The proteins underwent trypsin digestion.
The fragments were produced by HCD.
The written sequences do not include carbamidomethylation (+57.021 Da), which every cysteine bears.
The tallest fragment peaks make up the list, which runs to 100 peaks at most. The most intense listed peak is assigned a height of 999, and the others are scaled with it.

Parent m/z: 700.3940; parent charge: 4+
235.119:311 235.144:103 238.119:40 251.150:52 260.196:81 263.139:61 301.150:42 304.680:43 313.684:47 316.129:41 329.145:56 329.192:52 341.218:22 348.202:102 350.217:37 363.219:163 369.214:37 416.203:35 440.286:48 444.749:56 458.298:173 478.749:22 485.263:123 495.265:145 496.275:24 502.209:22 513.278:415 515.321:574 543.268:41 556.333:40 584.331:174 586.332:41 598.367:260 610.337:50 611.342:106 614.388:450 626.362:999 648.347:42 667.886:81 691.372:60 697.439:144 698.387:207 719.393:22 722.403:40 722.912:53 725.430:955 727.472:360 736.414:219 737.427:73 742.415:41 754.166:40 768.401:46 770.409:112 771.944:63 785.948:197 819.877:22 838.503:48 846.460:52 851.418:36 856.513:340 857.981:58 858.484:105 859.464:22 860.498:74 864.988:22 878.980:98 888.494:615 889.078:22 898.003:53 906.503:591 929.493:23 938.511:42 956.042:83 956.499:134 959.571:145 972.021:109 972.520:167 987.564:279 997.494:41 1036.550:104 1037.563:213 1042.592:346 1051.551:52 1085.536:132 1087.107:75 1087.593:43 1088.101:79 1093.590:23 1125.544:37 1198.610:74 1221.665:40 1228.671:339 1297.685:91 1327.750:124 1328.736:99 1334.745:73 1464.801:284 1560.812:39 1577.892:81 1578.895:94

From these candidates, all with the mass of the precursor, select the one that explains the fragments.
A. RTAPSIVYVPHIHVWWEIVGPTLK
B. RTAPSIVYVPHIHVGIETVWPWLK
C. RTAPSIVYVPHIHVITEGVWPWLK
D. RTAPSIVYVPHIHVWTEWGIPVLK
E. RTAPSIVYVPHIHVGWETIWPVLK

Answer A: RTAPSIVYVPHIHVWWEIVGPTLK. b and y ions matched to peaks: 37 for A, 26 for B, 25 for C, 29 for D and 29 for E.

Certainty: 99%
Annotation:
626.362 b6+
725.430 b7+
888.494 b8+
906.503 y15++
515.321 y5+
614.388 y6+
513.278 b5+
727.472 y7+
1042.592 y9+
856.513 y8+
1228.671 y10+
235.119 internal-PH
1464.801 y12+
987.564 b9+
598.367 a6+
736.414 b13++
1037.563 y17++
785.948 b14++
584.331 internal-PHIHV
458.298 y4+
972.520 b16++ 13C
363.219 b7++
495.265 b5-H2O+
959.571 a9+
697.439 a7+
1327.750 y11+
485.263 internal-PHIH
770.409 internal-PHIHVW
972.021 b16++
611.342 b11++
858.484 y14++ 13C
1036.550 b17++
235.144 internal-VY-CO
348.202 internal-PHI
878.980 b15++
1578.895 y13+ 13C
956.042 y16++
667.886 b12++
260.196 y2+
1577.892 y13+
1087.107 y18++
860.498 a8+
1334.745 b12+
263.139 internal-VY
691.372 b17+++
857.981 y14++
444.749 b8++
898.003 y15-NH3++
251.150 internal-HI
329.192 b3+
838.503 y8-H2O+
440.286 y4-H2O+
313.684 b6++
304.680 b6-H2O++
648.347 b16+++
316.129 internal-WE
586.332 b15+++
1221.665 b11+
350.217 internal-IHV
369.214 internal-APSI
502.209 internal-WWE